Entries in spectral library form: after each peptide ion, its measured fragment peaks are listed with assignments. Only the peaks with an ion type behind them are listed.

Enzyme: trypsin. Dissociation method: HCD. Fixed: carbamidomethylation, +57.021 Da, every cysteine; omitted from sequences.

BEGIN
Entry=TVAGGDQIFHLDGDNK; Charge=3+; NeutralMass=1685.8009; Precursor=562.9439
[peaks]
(120.081 5) = imm. F
(129.066 4) = int. AG
(129.103 17) = y(1)-H2O
(130.087 4) = y(1)-NH3
(147.113 6) = y(1)
(173.056 2) = int. GD
(173.129 100) = a(2)
(183.114 2) = b(2)-H2O
(186.087 2) = int. AGG
(201.124 23) = b(2)
(230.078 5) = int. DN
(244.093 4) = int. DQ
(244.129 4) = y(2)-NH3
(251.150 2) = int. HL
(261.156 16) = y(2)
(285.135 4) = int. FH
(301.115 10) = int. GDQ
(358.136 4) = int. GGDQ
(366.178 2) = int. HLD
(398.218 4) = int. IFH
(433.205 9) = y(4)
(548.232 8) = y(5)
(585.289 2) = y(10)-NH3 2+
(661.317 8) = y(6)
(679.822 2) = y(12) 2+
(708.332 5) = y(13) 2+
(743.851 8) = y(14) 2+
(744.351 8) = y(14) 2+ isotope
(798.378 15) = y(7)
(928.421 3) = y(8)-NH3
(945.444 13) = y(8)
(1058.530 5) = y(9)
END
How sure: secure, 99%